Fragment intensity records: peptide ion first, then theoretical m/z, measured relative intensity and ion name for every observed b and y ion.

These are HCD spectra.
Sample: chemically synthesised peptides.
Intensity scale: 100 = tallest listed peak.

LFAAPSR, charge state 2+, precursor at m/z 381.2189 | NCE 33
175.12 3 y1
215.62 1 y4^2
261.16 15 b2
332.20 1 b3
430.24 100 y4
501.28 41 y5
648.35 14 y6

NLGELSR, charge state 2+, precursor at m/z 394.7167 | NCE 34
175.12 54 y1
228.13 11 b2
262.15 15 y2
285.16 1 b3
375.24 29 y3
504.28 12 y4
561.30 100 y5
674.38 5 y6

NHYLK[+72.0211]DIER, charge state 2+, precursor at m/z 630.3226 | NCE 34
175.12 27 y1
252.11 68 b2
304.16 4 y2
415.17 19 b3
417.25 22 y3
528.26 4 b4
532.27 12 y4
573.30 17 y8^2
728.37 2 b5
732.39 28 y5
843.40 4 b6
845.47 64 y6
956.48 1 b7
1008.54 100 y7
1145.59 2 y8

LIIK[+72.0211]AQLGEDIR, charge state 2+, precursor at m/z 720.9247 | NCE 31
175.12 56 y1
227.18 87 b2
288.20 80 y2
340.26 17 b3
403.23 13 y3
532.27 2 y4
540.38 7 b4
551.30 7 y9^2
589.29 60 y5
611.41 4 b5
702.38 24 y6
739.47 1 b6
830.44 46 y7
901.47 100 y8
1038.62 2 b9
1101.59 72 y9
1153.65 1 b10
1214.67 30 y10

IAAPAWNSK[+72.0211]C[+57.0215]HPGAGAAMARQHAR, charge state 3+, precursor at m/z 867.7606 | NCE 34
175.12 100 y1
185.13 8 b2
246.16 8 y2
811.41 91 b8
1011.53 26 b9
1011.53 26 y9
1068.55 87 y10

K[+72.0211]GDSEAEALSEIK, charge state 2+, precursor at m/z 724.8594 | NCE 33
147.11 41 y1
258.14 64 b2
260.20 60 y2
373.17 100 b3
389.24 14 y3
460.20 21 b4
476.27 69 y4
589.25 14 b5
589.36 40 y5
660.28 9 b6
660.39 55 y6
789.33 8 b7
789.44 46 y7
860.36 22 b8
860.47 90 y8
973.45 6 b9
989.51 50 y9
1076.55 70 y10
1191.57 62 y11
1248.60 90 y12

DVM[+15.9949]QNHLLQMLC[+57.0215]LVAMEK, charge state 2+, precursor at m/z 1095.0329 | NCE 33
147.11 59 y1
276.16 19 y2
407.20 41 y3
478.23 95 y4
548.27 20 b9^2
577.30 32 y5
613.79 44 b10^2
741.30 34 b6
854.38 26 b7
967.47 40 b8
1095.53 100 b9
1226.57 34 b10
1339.65 35 b11